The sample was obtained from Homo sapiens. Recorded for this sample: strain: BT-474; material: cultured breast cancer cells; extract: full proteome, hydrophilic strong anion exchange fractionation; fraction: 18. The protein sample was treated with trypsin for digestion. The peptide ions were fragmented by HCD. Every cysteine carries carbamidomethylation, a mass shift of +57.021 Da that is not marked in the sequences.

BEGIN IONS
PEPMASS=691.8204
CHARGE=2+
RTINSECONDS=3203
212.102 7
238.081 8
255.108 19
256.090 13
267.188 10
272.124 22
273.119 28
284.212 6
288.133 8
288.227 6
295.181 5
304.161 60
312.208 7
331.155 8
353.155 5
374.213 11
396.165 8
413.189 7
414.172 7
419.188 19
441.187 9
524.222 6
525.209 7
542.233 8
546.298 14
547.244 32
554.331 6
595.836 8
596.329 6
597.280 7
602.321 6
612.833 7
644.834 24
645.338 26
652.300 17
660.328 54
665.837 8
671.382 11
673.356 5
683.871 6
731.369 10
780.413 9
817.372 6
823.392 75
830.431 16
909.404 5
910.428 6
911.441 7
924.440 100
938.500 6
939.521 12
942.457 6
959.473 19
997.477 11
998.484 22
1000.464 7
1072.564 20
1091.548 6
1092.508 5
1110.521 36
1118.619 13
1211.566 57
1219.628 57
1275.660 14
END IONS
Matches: {"[Carbamyl]-QTWTYLQDER": "99%"}
Modifications: carbamylation on the N-terminus | Elemental formula: C60H87N17O21 | Intensity explained: 50% | Bonds covered: 8 of 9 | Protein match: Lanosterol synthase (LSS, P48449) | Protein positions: 34-43 | Taxon: Homo sapiens | Order not fixed by the main ion series: E9-R10
Annotation: b2-18 (255.108), b2-17 (256.090), b2 (273.119), internal TW (288.133), y2 (304.161), y3 (419.188), b3-18 (441.187), b4-18 (542.233), y4 (547.244), y9-18^2 (597.280), y5 (660.328), y6 (823.392), y7 (924.440), y8-18 (1092.508), y8 (1110.521), y9 (1211.566)